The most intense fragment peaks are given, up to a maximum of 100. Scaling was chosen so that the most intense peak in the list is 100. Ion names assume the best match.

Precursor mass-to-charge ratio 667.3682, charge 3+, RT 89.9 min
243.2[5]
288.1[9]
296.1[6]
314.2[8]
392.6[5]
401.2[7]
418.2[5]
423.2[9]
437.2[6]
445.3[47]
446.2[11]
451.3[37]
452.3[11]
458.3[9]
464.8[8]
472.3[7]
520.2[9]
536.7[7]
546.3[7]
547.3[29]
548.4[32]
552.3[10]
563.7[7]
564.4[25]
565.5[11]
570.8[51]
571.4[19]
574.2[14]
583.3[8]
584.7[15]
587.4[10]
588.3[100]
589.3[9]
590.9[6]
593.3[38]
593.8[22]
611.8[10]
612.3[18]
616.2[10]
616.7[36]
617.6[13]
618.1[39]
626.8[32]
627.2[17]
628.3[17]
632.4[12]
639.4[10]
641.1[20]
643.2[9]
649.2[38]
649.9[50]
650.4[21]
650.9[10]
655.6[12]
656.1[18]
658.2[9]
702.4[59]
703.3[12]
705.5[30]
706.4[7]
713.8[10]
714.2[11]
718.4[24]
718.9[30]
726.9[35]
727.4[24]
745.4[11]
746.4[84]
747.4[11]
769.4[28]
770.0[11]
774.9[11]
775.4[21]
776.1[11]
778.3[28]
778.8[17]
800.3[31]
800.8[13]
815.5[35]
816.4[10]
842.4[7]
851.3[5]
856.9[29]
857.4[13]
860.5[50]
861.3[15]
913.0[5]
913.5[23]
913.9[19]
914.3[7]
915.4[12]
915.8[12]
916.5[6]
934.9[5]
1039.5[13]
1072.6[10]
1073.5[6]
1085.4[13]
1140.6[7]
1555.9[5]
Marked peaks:
y(2) +IR	288.1
y(3) +L	401.2
y(4) +A	472.3
y(5) +D	587.4
y(6) +D	702.4
y(7) +L	815.5
y(8)(2+) +L	464.8
y(10) +PD	1140.6
y(10)(2+)	570.8
y(11)(2+) +D	628.3
b(1) +(tmtpro)-I	418.2
b(2) +E	547.3
b(4) +PT	745.4
b(5) +D	860.5
b(7) +PD	1072.6
b(7)(2+)	536.7
b(8)(2+) +L	593.3
b(9)(2+) +L	649.9
b(12)(2+) +DDA	800.3
b(13)(2+) +L	856.9
b(14)(2+) +I	913.5
b(5)-H2O	842.4
y(13)(2+) or b(4)-H2O	727.4
y(6) 13C	703.3
y(7) 13C	816.4
b(5) 13C	861.3
b(7) 13C	1073.5
Peptide: (tmtpro)-IEPTDPDLLDDALIR
How sure: 99%
Also possible: -
Mods: a TMTpro tag on the N-terminus
Calculated monoisotopic mass: 1999.0798 Da
Intensity explained: 31%
Protein match: Putative membrane protein (KY5_4013c, A0A291QBE9)
Residues: 73-87
Organism: Streptomyces formicae
Neutral mass: 1999.083 Da
Order not shown by the fragments: P3-T4, P6-D7

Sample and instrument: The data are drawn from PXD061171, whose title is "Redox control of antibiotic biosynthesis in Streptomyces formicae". The sample material stems from Streptomyces formicae. The sample: material: whole-cell biomass; medium: SFM agar; time: 5 days growth. Protease for the digest: trypsin. Spectra from Orbitrap Eclipse, fragmentation method CID. Expect fragment mass errors of up to 0.5 m/z.